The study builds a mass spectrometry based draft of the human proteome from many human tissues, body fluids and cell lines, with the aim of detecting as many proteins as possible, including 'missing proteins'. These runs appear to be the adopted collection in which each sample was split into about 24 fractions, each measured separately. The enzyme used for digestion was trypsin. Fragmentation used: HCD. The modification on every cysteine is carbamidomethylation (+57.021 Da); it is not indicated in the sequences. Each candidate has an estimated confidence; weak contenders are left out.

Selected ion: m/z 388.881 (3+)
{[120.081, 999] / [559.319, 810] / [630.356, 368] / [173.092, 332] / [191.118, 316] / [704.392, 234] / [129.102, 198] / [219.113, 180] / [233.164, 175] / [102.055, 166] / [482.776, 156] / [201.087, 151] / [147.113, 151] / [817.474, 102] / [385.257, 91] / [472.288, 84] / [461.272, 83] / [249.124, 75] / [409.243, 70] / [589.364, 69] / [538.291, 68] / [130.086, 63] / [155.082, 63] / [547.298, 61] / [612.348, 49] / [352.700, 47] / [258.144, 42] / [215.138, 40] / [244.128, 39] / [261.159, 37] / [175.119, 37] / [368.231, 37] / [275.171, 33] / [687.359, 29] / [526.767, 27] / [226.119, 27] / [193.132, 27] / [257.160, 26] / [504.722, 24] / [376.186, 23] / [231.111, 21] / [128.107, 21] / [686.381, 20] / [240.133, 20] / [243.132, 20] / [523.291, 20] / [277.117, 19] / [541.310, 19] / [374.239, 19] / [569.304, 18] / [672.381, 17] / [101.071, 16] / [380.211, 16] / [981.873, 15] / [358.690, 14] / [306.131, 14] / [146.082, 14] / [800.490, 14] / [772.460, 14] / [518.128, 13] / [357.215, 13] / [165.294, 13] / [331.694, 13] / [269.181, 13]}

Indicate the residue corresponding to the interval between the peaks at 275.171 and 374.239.
The gap amounts to 99.068; the matching residue is valine (V) at residue mass 99.068.

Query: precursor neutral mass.
Multiplying (m/z − 1.00728) by 3 gives a neutral mass of 1163.621 Da.

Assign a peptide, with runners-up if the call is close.
  AEFLN[Deamidated]KSVQK	0.99

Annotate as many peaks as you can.
101.071 is immonium Q; 102.055 is immonium E; 120.081 is immonium F; 129.102 is y1-H2O; 130.086 is y1-NH3; 147.113 is y1; 173.092 is a2; 201.087 is b2; 233.164 is internal FL-CO; 244.128 is internal N[Deamidated]K; 249.124 is internal EF-CO; 257.160 is y2-H2O; 258.144 is y2-NH3; 261.159 is internal FL; 275.171 is y2; 277.117 is internal EF; 352.700 is y6 2+; 357.215 is y3-NH3; 374.239 is y3; 376.186 is internal FLN[Deamidated]; 409.243 is y7 2+; 461.272 is y4; 482.776 is y8 2+; 538.291 is y9-H2O 2+; 547.298 is y9 2+; 589.364 is y5; 686.381 is y6-H2O; 704.392 is y6; 817.474 is y7

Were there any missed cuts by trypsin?
1 left uncut: after K6.